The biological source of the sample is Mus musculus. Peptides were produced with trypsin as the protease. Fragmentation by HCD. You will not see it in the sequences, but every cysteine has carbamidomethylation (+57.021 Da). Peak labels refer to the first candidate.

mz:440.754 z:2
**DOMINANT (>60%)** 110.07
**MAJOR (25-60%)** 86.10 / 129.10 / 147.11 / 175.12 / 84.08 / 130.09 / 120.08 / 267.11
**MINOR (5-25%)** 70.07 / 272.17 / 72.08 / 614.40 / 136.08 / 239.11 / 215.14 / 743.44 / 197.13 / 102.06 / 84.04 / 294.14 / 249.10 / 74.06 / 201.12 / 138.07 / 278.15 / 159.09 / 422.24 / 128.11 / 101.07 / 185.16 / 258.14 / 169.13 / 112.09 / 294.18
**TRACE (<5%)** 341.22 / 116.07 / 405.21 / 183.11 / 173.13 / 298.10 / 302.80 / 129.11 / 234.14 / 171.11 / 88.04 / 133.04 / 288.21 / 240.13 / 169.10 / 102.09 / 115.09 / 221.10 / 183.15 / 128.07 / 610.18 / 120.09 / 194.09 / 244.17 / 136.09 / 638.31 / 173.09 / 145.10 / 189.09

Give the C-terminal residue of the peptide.
Arginine, written R.

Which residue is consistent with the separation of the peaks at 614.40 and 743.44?
Delta = 129.04; match: glutamate (E) (residue mass 129.04).

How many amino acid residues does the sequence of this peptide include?
It has 7 residues.

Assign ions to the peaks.
175.12 (y1); 288.21 (y2); 614.40 (y5); 743.44 (y6); 267.11 (b2); 240.13 (b4++); 249.10 (b2-H2O); 239.11 (a2); 72.08 (imm(V)); 84.04 (imm(E-H2O)); 86.10 (imm(L/I)); 102.06 (imm(E)); 110.07 (imm(H)); 112.09 (imm(R-NH3)); 129.11 (imm(R))

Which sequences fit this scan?
HELVNIR
Posterior probability: 0.95

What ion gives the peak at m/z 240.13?
It is b4++ at m/z 240.13: the first 4 residues (HELV), charge 2+.

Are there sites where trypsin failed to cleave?
Count: 0.

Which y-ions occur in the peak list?
y1, y2, y5 and y6.